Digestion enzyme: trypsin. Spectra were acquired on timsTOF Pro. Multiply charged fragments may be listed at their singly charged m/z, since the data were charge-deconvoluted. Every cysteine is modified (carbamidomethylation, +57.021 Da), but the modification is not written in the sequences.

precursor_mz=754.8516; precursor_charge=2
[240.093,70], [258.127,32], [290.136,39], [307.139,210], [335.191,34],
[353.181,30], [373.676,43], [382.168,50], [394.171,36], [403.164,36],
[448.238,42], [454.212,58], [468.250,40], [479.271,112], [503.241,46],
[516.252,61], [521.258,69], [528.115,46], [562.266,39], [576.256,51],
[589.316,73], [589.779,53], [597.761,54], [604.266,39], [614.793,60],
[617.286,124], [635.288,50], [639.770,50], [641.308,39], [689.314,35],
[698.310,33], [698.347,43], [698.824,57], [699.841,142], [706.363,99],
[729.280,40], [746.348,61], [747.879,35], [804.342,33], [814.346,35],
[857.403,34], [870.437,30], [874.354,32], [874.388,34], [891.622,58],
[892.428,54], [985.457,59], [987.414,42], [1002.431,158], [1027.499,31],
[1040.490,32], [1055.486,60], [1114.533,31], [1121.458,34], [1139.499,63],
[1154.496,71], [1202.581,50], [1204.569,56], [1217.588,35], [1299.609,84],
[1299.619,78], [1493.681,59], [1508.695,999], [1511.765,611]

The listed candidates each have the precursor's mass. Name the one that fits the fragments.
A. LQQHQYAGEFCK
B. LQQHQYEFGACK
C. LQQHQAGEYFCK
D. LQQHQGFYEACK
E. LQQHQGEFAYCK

C - LQQHQAGEYFCK. Match counts for b and y ions: 8 for A, 6 for B, 11 for C, 6 for D and 6 for E.

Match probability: 99%
Marked peaks:
- precursor, 1508.695
- y(2), 307.139
- y(8), 1002.431
- y(4), 617.286
- b(6), 706.363
- y(9), 1139.499
- precursor-NH3 2+, 746.348
- b(9), 1055.486
- y(3), 454.212
- b(8), 892.428
- b(10), 1202.581
- b(7)-NH3 2+, 373.676
- y(5)-NH3, 729.280
- y(11)-H2O 2+, 689.314
- y(7), 874.388
- y(11) 2+, 698.310
- a(9), 1027.499
- b(3)-NH3, 353.181